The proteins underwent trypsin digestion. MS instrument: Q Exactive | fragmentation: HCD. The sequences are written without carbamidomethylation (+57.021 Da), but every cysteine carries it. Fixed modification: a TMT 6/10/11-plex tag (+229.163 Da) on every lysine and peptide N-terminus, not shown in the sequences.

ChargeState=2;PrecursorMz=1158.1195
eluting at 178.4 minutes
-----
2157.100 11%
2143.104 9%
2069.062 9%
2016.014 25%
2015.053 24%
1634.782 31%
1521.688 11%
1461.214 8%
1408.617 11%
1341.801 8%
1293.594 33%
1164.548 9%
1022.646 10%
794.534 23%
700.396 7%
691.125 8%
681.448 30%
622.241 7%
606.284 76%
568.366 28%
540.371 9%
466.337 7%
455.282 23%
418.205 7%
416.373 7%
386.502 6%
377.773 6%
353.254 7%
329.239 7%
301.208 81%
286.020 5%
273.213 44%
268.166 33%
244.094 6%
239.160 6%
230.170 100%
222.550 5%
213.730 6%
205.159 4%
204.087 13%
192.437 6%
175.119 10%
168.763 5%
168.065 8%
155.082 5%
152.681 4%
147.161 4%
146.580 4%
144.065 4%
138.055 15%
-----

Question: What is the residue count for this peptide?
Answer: The peptide has 20 residues.

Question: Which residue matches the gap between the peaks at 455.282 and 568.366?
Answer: Gap of 113.084 observed, consistent with residue mass 113.084 for leucine or isoleucine (L/I).

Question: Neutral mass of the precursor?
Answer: 2314.224 Da. Working: subtract the proton mass 1.00728 from the m/z, then multiply by 2.

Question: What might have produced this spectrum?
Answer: APGIILLDEATSALDTSNER (confidence 99%)

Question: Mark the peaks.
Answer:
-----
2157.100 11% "unassigned"
2143.104 9% "unassigned"
2069.062 9% "unassigned"
2016.014 25% "unassigned"
2015.053 24% "unassigned"
1634.782 31% "y15"
1521.688 11% "unassigned"
1461.214 8% "unassigned"
1408.617 11% "y13"
1341.801 8% "unassigned"
1293.594 33% "y12"
1164.548 9% "y11"
1022.646 10% "b8"
794.534 23% "b6"
700.396 7% "unassigned"
691.125 8% "unassigned"
681.448 30% "b5"
622.241 7% "unassigned"
606.284 76% "y5"
568.366 28% "b4"
540.371 9% "a4"
466.337 7% "unassigned"
455.282 23% "b3"
418.205 7% "y3"
416.373 7% "unassigned"
386.502 6% "unassigned"
377.773 6% "unassigned"
353.254 7% "unassigned"
329.239 7% "unassigned"
301.208 81% "b1"
286.020 5% "unassigned"
273.213 44% "a1"
268.166 33% "internal PGI"
244.094 6% "internal NE"
239.160 6% "unassigned"
230.170 100% "whole tag"
222.550 5% "unassigned"
213.730 6% "unassigned"
205.159 4% "unassigned"
204.087 13% "unassigned"
192.437 6% "unassigned"
175.119 10% "y1"
168.763 5% "unassigned"
168.065 8% "unassigned"
155.082 5% "internal PG"
152.681 4% "unassigned"
147.161 4% "unassigned"
146.580 4% "unassigned"
144.065 4% "unassigned"
138.055 15% "unassigned"
-----

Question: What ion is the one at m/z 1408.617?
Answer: m/z 1408.617 corresponds to y13, i.e. the last 13 residues (DEATSALDTSNER), charge 1+.

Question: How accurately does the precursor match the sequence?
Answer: Taking 1158.1182 as the calculated m/z, the error equals +1.1 ppm.

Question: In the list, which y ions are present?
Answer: y1, y3, y5, y11, y12, y13 and y15.